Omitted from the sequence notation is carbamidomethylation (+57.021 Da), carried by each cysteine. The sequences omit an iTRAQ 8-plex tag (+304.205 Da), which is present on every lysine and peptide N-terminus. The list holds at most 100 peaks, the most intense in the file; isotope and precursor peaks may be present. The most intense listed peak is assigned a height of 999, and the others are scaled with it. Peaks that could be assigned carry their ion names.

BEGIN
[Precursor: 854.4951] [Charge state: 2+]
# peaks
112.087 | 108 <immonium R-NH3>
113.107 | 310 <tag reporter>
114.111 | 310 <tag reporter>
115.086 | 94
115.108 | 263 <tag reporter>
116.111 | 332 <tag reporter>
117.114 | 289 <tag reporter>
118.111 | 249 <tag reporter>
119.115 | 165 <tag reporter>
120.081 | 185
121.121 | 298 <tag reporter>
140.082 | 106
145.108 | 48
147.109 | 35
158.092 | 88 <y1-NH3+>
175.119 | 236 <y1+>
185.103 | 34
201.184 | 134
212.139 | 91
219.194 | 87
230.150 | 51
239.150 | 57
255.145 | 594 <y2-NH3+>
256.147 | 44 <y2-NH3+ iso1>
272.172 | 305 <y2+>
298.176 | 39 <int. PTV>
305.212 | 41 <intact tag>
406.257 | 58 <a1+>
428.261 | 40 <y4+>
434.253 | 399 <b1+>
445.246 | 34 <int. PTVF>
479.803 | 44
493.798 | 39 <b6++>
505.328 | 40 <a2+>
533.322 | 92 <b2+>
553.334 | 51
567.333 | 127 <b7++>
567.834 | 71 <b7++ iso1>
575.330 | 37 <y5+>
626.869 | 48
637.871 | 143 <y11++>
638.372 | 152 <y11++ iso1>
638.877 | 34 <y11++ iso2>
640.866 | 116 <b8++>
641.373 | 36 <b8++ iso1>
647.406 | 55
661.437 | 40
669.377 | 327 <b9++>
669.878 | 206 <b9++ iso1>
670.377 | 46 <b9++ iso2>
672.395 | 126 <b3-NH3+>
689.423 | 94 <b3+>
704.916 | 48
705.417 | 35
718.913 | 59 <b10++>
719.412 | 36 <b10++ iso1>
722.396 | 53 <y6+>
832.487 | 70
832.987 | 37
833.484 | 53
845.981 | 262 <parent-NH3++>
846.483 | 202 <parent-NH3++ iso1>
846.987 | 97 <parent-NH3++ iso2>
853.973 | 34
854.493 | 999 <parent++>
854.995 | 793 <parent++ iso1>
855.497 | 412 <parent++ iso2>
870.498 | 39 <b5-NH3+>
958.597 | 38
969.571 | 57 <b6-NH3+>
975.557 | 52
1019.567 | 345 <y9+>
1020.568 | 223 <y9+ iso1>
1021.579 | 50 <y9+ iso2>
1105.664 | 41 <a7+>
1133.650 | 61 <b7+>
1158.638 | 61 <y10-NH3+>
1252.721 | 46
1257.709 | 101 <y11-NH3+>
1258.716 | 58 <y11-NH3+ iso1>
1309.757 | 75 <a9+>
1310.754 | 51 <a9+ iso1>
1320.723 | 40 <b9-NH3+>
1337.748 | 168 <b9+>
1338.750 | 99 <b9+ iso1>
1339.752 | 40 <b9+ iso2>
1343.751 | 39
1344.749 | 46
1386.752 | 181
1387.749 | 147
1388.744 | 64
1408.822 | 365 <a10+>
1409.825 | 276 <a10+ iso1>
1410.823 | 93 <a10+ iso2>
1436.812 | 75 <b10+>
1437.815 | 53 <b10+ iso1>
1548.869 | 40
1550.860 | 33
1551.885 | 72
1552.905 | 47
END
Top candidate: EVRPTVFFGVPR (0.99)
Molecular formula: C73[13C]7H126N21[15N]O19; Theoretical neutral mass: 1706.9775 Da; Precursor mass error: -1.1 ppm; Bond coverage: 9 of 11; Source protein: Long-chain acyl-CoA synthetase 4 (U5TS58); Location: 306-317; Protein's organism: Phaeodactylum tricornutum; Order taken from the database: P4-V6

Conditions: The sample was obtained from Phaeodactylum tricornutum. The sample: material: cells. The digest was prepared with trypsin. Analysis was carried out on LTQ Orbitrap Velos.